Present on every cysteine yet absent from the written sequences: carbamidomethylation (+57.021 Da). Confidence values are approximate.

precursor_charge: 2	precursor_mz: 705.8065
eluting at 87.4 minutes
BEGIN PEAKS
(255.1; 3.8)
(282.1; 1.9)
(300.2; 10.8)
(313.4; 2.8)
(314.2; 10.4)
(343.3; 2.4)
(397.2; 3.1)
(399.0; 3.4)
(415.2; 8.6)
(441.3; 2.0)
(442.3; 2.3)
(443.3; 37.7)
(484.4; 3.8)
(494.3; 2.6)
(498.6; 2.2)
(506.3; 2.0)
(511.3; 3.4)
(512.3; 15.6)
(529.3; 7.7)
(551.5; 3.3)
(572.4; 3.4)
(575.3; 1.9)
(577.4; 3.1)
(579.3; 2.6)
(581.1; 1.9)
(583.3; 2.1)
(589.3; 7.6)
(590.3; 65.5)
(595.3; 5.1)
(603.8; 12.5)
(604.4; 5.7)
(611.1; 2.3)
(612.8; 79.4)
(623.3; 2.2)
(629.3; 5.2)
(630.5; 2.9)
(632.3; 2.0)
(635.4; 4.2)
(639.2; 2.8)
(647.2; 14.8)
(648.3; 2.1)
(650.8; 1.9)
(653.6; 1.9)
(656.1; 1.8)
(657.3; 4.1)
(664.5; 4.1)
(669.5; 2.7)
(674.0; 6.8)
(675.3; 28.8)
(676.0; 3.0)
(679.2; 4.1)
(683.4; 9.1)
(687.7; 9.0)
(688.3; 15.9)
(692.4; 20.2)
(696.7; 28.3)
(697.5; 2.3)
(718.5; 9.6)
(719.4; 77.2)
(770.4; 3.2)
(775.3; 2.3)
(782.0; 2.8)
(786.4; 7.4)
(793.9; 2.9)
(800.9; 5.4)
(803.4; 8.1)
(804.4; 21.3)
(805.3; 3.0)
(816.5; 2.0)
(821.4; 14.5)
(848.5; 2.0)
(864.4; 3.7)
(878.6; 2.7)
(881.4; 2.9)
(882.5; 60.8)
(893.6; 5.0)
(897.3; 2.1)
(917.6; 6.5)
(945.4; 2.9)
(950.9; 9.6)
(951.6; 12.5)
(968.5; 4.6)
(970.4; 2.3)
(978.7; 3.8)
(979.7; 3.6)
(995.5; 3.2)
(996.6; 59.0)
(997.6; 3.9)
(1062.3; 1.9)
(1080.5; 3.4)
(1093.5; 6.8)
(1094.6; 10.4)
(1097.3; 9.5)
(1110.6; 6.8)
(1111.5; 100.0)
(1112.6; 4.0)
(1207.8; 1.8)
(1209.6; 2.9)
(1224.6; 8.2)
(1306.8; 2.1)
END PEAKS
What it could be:
- DALDNYEFEER[+10.0083], 99%
Mods: a heavy SILAC label on R11
Molecular formula: C54[13C]6H85N11[15N]4O24
Precursor error: +0.7 ppm
Explained intensity: 71%
Backbone bonds with an ion: 8 of 10
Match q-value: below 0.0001
Protein: Putative aldehyde dehydrogenase (SAV2122, Q99SD6)
Protein positions: 116-126
Residues whose order the peaks leave open: D1-A2, E10-R11
What each peak is: 282.1 is b3-H2O, 300.2 is b3, 314.2 is y2, 397.2 is b4-H2O, 415.2 is b4, 443.3 is y3, 511.3 is b5-H2O, 512.3 is b5-NH3, 529.3 is b5, 590.3 is y4, 603.8 is y9-H2O++, 612.8 is y9++, 675.3 is b6-NH3, 692.4 is b6, 696.7 is precursor-H2O++, 719.4 is y5, 803.4 is b7-H2O, 804.4 is b7-NH3, 805.3 is b7-NH3 13C, 821.4 is b7, 864.4 is y6-H2O, 882.5 is y6, 968.5 is b8, 996.6 is y7, 997.6 is y7 13C, 1080.5 is b9-NH3, 1093.5 is y8-H2O, 1094.6 is y8-NH3, 1111.5 is y8, 1112.6 is y8 13C, 1224.6 is y9

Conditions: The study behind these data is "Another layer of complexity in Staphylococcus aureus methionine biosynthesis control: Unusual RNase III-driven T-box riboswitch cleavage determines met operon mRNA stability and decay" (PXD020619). Source species: Staphylococcus aureus subsp. aureus str. Newman. Protein digestion was performed with trypsin. For these spectra the fragmentation method was CID. Fragment tolerance: 0.5 m/z.